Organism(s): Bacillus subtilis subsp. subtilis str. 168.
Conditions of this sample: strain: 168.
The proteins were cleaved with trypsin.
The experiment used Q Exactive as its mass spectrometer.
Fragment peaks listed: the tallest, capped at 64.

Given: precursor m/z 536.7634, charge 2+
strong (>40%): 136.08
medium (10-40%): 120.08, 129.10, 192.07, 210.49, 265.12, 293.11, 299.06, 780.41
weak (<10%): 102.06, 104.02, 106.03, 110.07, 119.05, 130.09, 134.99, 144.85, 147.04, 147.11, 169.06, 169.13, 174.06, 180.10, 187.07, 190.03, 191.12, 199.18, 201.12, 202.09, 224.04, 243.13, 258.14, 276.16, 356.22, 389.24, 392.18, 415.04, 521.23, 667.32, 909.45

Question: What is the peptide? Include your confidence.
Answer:
  YELYDLEK (prob. 99%)

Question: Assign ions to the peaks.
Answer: 147.11 [y1] | 276.16 [y2] | 389.24 [y3] | 667.32 [y5] | 780.41 [y6] | 909.45 [y7] | 293.11 [b2] | 129.10 [y1-H2O] | 130.09 [y1-NH3] | 258.14 [y2-H2O] | 265.12 [a2] | 243.13 [int. EL] | 392.18 [int. LYD] | 521.23 [int. ELYD] | 102.06 [imm E] | 136.08 [imm Y]

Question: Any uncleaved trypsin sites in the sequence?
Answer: There are none.

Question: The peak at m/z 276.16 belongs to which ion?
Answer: Assignment for m/z 276.16: y2, i.e. the last 2 residues (EK), charge 1+.

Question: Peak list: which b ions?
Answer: b2.